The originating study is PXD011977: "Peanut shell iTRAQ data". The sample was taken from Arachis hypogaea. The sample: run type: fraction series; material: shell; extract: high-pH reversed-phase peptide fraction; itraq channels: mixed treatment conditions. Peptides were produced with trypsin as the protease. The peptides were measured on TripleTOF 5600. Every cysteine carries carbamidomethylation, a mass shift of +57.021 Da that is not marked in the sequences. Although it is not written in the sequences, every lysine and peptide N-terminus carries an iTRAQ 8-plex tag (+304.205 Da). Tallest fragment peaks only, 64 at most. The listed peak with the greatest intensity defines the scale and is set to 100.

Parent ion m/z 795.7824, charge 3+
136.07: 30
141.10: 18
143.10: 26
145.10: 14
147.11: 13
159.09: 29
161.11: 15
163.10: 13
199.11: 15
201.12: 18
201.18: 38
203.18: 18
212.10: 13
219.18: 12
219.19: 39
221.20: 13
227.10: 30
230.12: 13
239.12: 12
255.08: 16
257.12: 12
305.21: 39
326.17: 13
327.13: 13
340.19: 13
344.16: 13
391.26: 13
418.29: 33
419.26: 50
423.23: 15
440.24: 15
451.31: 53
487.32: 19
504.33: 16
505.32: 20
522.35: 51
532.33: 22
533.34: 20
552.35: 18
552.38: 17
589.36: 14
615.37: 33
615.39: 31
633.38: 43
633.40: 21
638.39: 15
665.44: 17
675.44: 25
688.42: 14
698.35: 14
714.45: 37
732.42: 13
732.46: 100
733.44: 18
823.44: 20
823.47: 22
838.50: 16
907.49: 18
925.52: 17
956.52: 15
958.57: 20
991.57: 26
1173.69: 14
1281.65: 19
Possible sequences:
- LSIGYSLDQIPNDITK - 99%
Modified residues: only the fixed ones
Theoretical neutral mass: 2384.3412 Da
Backbone bonds with an ion: 8 of 15
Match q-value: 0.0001
Neutral mass: 2384.325 Da
Peak labels:
136.07 → imm Y
305.21 → tag ion
418.29 → b1
451.31 → y1
487.32 → b2-H2O
505.32 → b2
665.44 → y3
675.44 → b4
838.50 → b5
925.52 → b6
991.57 → y6